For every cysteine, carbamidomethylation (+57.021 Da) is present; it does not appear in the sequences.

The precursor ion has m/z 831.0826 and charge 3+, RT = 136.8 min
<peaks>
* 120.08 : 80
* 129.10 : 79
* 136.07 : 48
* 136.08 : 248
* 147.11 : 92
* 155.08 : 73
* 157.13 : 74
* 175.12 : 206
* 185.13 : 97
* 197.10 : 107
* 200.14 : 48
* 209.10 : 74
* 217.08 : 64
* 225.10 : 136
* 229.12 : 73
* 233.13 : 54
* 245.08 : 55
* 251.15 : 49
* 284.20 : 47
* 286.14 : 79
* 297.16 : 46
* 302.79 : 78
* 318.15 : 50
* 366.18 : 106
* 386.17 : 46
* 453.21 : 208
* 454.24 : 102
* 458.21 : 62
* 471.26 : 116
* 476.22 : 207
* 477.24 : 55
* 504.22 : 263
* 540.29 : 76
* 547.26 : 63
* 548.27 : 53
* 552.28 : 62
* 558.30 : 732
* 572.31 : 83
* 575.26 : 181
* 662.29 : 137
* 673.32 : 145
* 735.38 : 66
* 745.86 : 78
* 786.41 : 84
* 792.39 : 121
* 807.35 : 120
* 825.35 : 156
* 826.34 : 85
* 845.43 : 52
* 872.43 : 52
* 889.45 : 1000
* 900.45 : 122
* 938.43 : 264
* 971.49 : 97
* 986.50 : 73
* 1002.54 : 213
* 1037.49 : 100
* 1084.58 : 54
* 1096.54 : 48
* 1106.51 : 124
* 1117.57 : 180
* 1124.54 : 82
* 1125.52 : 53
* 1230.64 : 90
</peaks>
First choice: [-17.0265]-QAPSHASYLVSHLDLPGYTPAQR (prob. 0.99)
Mods: cyclisation to pyroglutamate on the N-terminus; Formula: C112H167N31O34; Monoisotopic mass: 2490.2292 Da; Precursor error: -1.3 ppm; Intensity explained: 65%; From protein: Guanosine-5'-triphosphate,3'-diphosphate pyrophosphatase (gppA, B4F1V2); Organism: Proteus mirabilis; Residues the ladder does not order: Q1-H5, P20-Q22
Peak labels:
  136.08 Y immonium
  155.08 a2
  175.12 y1
  197.10 int(SH-CO)
  209.10 int(HA)
  225.10 int(SH)
  229.12 int(LD)
  251.15 int(HL)
  297.16 int(PAQ)
  318.15 int(PGY)
  366.18 int(HLD)
  453.21 int(SHLD)
  454.24 y4-NH3
  471.26 y4
  476.22 a5
  504.22 b5
  547.26 a6
  572.31 y5
  575.26 b6
  662.29 b7
  735.38 y6
  792.39 y7
  807.35 b8-H2O
  825.35 b8
  872.43 y8-NH3
  889.45 y8
  938.43 b9
  1002.54 y9
  1037.49 b10
  1096.54 a11
  1106.51 b11-H2O
  1117.57 y10
  1124.54 b11
  1230.64 y11

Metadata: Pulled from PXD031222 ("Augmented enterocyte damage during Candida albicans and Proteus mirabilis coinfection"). Organisms in this study: Candida albicans and Proteus mirabilis HI4320. Sample details: strain: HI4320; medium: KBM cell culture medium; treatment: none (unconditioned medium); time: 5 h. The digesting enzyme was trypsin. Acquisition instrument: Q Exactive HF.